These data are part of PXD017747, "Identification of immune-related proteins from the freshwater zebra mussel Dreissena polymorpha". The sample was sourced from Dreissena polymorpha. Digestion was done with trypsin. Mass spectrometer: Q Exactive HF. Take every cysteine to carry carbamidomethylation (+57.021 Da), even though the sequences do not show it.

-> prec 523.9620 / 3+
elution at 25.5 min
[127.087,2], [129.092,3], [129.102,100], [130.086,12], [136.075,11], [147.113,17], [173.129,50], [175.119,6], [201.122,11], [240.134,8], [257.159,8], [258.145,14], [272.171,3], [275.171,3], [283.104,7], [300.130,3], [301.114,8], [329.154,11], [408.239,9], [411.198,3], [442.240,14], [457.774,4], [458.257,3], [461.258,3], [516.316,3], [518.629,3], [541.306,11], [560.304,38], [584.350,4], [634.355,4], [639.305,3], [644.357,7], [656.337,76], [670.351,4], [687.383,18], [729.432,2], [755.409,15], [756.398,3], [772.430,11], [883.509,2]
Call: RGDIVDVKGNGAIQK
Est. probability: 99%
PTMs: none | Calculated monoisotopic mass: 1568.8635 Da | Protein: Large ribosomal subunit protein eL21 (DPMN_107316, A0A9D4QJP1) | Position in protein: 36-50 | Protein's organism: Dreissena polymorpha
Marked peaks: y1-H2O+ 129.102, b6+ 656.337, y7+ 687.383, y1+ 147.113, b7+ 755.409, y2-NH3+ 258.145, b4+ 442.240, y1-NH3+ 130.086, b3+ 329.154, b5+ 541.306, y8++ 408.239, y2-H2O+ 257.159, y9++ 457.774, y7-NH3+ 670.351, y2+ 275.171, int GNGA 300.130, b6-NH3+ 639.305, y5+ 516.316, b8+ 883.509